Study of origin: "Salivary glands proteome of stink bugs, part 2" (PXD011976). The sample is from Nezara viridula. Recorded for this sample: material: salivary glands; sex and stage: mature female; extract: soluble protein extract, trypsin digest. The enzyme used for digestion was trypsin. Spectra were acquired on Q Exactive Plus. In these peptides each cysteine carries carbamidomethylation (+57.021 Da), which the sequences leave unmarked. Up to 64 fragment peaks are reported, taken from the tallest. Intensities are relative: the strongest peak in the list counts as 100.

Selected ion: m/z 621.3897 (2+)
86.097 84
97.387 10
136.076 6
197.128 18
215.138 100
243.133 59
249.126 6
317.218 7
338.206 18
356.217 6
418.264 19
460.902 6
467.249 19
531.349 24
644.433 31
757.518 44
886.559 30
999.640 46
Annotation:
- 317.22: y3
- 418.26: y4
- 531.35: y5
- 644.43: y6
- 757.52: y7
- 886.56: y8
- 999.64: y9
- 243.13: b2
- 356.22: b3
- 338.21: b3-H2O
- 467.25: b4-H2O
- 215.14: a2
- 86.10: imm L/I
Interpretation: EILELLLTGLK
How sure: very strong
Alternative assignments: none
Formula: C58H104N12O17
Calculated monoisotopic mass: 1240.7642 Da
Backbone bonds with an ion: 7 of 10
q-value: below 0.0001
Protein match: glutamine--fructose-6-phosphate transaminase (isomerizing) (NEZAVI_LOCUS15056, A0A9P0MXF1)
Precursor neutral mass: 1240.765 Da
Residues whose order the peaks leave open: E1-I2, G9-K11